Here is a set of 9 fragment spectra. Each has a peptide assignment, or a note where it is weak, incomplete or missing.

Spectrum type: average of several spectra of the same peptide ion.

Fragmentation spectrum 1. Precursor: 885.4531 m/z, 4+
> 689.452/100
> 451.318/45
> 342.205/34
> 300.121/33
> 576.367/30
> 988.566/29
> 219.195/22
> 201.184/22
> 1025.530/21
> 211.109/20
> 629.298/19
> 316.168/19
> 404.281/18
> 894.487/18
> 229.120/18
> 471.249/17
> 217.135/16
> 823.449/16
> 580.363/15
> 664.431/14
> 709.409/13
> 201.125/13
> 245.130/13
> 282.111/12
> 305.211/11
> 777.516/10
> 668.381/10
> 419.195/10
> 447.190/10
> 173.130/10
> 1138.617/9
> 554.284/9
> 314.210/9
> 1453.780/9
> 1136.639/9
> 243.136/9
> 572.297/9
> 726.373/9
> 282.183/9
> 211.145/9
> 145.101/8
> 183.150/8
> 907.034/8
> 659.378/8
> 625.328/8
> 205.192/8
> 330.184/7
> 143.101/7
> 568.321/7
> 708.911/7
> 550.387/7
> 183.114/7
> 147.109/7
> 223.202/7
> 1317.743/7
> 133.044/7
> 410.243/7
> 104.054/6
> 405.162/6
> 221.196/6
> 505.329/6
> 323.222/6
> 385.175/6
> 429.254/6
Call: [+304.2054]-VTAIPSDFVTVASTESC[+57.0215]PFAIM[+15.9949]ANEEK[+304.2054] - weak; [+304.2054]-VTAIPSDFVTVASTESC[+57.0215]P[+15.9949]FAIMANEEK[+304.2054] - weak
The doubt is over which residue is modified.
Peak annotations under the best match: 689.452 b4, 451.318 y1, 300.121 int PSD, 576.367 b3, 988.566 b7, 316.168 int PFA, 404.281 b1, 894.487 y5, 823.449 y4, 580.363 y2, 709.409 y3, 282.111 int PSD-H2O, 305.211 whole tag, 447.190 int PSDF, 282.183 int AIP, 1317.743 b10-H2O, 133.044 immonium C(cam), 104.054 immonium M, 405.162 int C[+57.0215]PF, 505.329 b2, 429.254 int PFAI

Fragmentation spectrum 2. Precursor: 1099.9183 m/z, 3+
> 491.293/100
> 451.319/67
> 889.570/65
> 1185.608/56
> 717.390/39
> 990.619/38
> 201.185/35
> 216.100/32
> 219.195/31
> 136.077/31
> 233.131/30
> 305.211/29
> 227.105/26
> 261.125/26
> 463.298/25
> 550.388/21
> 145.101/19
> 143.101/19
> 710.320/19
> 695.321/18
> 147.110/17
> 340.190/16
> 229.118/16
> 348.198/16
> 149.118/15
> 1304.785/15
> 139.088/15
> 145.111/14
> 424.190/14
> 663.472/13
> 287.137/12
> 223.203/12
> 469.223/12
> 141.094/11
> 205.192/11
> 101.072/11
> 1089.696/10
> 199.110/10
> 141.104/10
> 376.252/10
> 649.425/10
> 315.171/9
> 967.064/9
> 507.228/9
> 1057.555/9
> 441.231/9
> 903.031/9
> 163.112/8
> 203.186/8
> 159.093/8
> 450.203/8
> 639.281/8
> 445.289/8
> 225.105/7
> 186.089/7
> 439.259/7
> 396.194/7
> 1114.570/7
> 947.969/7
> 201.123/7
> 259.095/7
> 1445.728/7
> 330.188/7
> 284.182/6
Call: [+304.2054]-WPEPGWGAPYYTNAVSQVTPELVK[+304.2054] - very strong
Peak annotations: 491.293 b1, 451.319 y1, 889.570 y5, 1185.608 b8, 717.390 b3, 990.619 y6, 216.100 int TN, 136.077 immonium Y, 233.131 int PY-CO, 305.211 whole tag, 227.105 int PE, 261.125 int PY, 463.298 a1, 550.388 y2, 710.320 int PYYTNA, 340.190 int PEL, 1304.785 y9, 424.190 int PYY, 663.472 y3, 287.137 int TNA, 469.223 int PGWGA, 101.072 immonium Q, 1089.696 y7, 199.110 int TP, 315.171 int VSQ, 1057.555 b6, 441.231 int TPEL, 159.093 immonium W, 450.203 int YTNA, 639.281 int PYYTN, 445.289 y5^2, 186.089 int NA, 439.259 int PELV, 1114.570 b7, 201.123 int VT, 1445.728 b10

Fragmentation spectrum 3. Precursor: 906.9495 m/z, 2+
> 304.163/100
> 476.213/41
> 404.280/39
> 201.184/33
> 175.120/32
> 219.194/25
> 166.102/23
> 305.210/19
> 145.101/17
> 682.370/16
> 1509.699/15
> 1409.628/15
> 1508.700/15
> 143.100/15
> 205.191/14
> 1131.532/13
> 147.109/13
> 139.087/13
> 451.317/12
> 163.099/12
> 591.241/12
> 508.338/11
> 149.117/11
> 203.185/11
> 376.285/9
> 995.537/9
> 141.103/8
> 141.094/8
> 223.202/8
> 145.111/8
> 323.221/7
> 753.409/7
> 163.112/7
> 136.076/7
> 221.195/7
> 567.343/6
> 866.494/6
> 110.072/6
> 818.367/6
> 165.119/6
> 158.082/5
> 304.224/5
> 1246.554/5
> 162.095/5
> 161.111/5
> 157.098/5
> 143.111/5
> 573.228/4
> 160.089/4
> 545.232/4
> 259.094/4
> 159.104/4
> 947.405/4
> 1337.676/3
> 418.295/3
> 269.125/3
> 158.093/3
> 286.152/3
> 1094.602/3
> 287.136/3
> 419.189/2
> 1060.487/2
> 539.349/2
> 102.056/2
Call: [+304.2054]-VYDALEVQN[+0.9840]GN[+0.9840]ER - very strong
Peak annotations: 304.163 y2, 476.213 y4, 404.280 b1, 175.120 y1, 305.210 whole tag, 682.370 b3, 1409.628 y12, 1131.532 y10, 591.241 y5, 376.285 a1, 995.537 b6, 753.409 b4, 136.076 immonium Y, 567.343 b2, 866.494 b5, 818.367 y7, 1246.554 y11, 573.228 y5-H2O, 947.405 y8, 1337.676 b9, 158.093 y1-NH3, 286.152 y2-H2O, 1094.602 b7, 287.136 y2-NH3, 419.189 y3, 1060.487 y9, 539.349 a2, 102.056 immonium E

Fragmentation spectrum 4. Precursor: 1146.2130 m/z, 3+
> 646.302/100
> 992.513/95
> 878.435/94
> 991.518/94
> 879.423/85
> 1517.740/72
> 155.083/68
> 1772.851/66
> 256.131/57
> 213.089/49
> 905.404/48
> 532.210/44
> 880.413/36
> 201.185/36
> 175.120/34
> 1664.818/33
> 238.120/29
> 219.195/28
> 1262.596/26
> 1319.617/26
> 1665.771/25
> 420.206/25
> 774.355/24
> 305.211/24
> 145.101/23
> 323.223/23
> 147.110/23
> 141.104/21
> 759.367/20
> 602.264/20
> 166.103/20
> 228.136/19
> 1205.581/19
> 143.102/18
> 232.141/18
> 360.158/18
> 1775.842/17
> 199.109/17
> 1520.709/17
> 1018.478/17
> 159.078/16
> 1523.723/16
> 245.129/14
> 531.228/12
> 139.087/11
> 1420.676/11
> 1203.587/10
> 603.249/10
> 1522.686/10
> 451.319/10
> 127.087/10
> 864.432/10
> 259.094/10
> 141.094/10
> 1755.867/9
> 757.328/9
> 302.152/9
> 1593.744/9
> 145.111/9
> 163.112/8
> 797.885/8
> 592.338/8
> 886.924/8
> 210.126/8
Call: [+304.2054]-WTGNDIPDFGN[+0.9840]AAPGTPTGPFIMQPEGMGR - strong
Peak annotations: 646.302 y6, 992.513 b6+i, 878.435 b5, 991.518 b6, 1517.740 y14, 155.083 int PG, 1772.851 y17, 256.131 int PGT, 213.089 int PD, 905.404 y8, 532.210 y5-NH3, 175.120 y1, 1664.818 b13, 238.120 int PGT-H2O, 1262.596 y11, 1319.617 y12, 420.206 y4, 774.355 y7, 305.211 whole tag, 759.367 y14^2, 232.141 y2, 360.158 int PDF, 199.109 int TP, 1018.478 y9, 159.078 int TG, 245.129 int PF, 531.228 y5-H2O, 1420.676 y13, 1203.587 b8, 603.249 int PDFGN[+0.9840]A, 1522.686 b11, 127.087 int PG-CO, 1755.867 y17-NH3, 757.328 y7-NH3, 302.152 int GPF, 1593.744 b12, 592.338 b2, 886.924 y17^2

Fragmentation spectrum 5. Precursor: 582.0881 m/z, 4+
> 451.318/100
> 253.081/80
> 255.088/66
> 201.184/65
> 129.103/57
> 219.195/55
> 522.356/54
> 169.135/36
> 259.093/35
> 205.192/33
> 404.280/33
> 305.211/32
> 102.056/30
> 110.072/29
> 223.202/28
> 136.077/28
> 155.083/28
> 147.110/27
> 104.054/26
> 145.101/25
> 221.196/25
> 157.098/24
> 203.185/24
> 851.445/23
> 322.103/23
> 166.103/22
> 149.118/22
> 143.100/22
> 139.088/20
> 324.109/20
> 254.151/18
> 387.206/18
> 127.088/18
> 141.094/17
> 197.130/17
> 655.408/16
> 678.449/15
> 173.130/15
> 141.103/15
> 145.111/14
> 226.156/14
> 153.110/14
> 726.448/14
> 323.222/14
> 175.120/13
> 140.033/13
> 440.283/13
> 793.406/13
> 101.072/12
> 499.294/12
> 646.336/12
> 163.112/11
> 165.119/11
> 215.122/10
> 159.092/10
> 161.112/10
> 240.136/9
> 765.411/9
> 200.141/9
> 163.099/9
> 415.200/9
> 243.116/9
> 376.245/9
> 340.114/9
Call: [+304.2054]-VSSSEGVTVGPVLMGVAK[+304.2054] - strong
Peak annotations: 451.318 y1, 522.356 y2, 404.280 b1, 305.211 whole tag, 102.056 immonium E, 104.054 immonium M, 851.445 b6, 678.449 y4

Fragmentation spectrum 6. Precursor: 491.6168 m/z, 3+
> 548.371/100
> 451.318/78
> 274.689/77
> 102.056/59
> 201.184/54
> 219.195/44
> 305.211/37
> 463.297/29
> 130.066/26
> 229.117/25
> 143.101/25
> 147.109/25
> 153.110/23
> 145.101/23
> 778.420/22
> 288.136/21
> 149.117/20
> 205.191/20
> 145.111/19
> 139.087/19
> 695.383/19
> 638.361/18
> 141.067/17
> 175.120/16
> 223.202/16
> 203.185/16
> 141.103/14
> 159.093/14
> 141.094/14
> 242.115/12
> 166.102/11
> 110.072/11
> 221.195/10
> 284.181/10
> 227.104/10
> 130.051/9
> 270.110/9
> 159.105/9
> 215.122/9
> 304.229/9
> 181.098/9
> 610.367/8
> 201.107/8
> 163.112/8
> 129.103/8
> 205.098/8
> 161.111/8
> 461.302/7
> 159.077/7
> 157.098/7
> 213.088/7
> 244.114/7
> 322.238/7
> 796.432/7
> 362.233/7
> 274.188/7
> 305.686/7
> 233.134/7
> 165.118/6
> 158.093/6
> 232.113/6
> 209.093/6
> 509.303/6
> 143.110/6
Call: [+304.2054]-WFGTEPK[+304.2054] - very strong
Peak annotations: 548.371 y2, 451.318 y1, 274.689 y2^2, 102.056 immonium E, 305.211 whole tag, 463.297 a1, 778.420 b4-H2O, 695.383 b3, 638.361 b2, 159.093 immonium W, 610.367 a2, 796.432 b4

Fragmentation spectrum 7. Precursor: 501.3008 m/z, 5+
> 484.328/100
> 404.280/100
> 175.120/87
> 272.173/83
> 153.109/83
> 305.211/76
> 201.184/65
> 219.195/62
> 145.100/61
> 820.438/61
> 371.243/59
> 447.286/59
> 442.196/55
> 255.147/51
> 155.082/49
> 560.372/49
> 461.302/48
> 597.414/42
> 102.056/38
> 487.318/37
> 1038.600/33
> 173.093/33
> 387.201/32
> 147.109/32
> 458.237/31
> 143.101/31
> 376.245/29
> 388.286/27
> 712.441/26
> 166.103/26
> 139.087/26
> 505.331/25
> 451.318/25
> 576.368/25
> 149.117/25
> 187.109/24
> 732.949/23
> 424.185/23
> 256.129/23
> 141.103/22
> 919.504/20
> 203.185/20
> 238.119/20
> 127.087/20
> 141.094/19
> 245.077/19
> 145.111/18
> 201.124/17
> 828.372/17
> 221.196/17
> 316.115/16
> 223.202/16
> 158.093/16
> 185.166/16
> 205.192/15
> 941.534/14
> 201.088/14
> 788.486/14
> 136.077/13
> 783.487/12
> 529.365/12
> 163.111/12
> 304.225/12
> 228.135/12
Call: [+304.2054]-VTAEDVLK[+304.2054]PGTADILVPR - very strong
Peak annotations: 484.328 y4, 404.280 b1, 175.120 y1, 272.173 y2, 305.211 whole tag, 820.438 b5, 371.243 y3, 442.196 int PGTAD, 255.147 y2-NH3, 597.414 y5, 102.056 immonium E, 487.318 b2-H2O, 1038.600 y10, 712.441 y6, 505.331 b2, 576.368 b3, 732.949 b8^2, 256.129 int PGT, 919.504 b6, 238.119 int PGT-H2O, 316.115 int AED, 158.093 y1-NH3, 941.534 y9, 783.487 y7

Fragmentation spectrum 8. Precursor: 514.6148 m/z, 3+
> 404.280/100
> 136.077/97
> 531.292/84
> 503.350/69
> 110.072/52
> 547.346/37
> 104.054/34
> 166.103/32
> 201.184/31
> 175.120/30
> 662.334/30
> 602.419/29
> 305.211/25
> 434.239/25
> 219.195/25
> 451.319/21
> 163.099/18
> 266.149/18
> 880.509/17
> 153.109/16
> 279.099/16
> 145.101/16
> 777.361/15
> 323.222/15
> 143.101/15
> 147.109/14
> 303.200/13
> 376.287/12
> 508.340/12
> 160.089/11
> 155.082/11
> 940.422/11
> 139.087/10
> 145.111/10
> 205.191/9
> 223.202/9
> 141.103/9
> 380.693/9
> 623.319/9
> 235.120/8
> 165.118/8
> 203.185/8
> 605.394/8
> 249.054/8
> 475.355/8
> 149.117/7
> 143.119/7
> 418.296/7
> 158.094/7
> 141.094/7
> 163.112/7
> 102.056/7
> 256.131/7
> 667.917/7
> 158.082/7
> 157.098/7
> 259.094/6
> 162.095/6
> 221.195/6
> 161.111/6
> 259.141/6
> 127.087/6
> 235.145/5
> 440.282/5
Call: [+304.2054]-VVVYDMPGTTR - very strong
Peak annotations: 404.280 b1, 136.077 immonium Y, 531.292 y5, 503.350 b2, 104.054 immonium M, 175.120 y1, 662.334 y6, 602.419 b3, 305.211 whole tag, 434.239 y4, 266.149 y5^2, 880.509 b5, 279.099 int YD, 777.361 y7, 376.287 a1, 155.082 int PG, 940.422 y8, 475.355 a2, 158.094 y1-NH3, 256.131 int PGT, 259.141 y2-NH3, 127.087 int PG-CO

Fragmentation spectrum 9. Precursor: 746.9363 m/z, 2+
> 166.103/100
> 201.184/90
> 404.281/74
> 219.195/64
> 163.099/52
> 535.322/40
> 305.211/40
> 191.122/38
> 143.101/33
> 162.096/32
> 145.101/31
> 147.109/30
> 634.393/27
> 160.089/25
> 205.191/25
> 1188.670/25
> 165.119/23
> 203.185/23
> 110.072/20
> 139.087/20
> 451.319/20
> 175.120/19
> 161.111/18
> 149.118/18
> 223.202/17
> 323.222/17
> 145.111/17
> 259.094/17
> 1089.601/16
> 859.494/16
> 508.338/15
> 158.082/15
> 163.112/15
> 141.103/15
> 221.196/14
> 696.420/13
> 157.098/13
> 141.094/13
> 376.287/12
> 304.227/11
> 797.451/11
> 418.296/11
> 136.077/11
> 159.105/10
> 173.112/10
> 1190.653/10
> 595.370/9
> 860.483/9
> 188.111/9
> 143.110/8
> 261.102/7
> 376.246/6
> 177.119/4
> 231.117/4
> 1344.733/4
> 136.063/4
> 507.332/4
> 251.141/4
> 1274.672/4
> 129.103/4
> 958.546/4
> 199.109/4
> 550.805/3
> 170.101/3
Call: [+304.2054]-VMVYTSGK[+304.2054] - very strong
Peak annotations: 404.281 b1, 535.322 b2, 305.211 whole tag, 634.393 b3, 451.319 y1, 1089.601 y7, 859.494 y5, 508.338 y2, 696.420 y4, 376.287 a1, 797.451 b4, 136.077 immonium Y, 595.370 y3, 860.483 y5+i, 507.332 a2, 958.546 y6

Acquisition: Species sampled: Escherichia coli. Tandem mass spectra were obtained by HCD.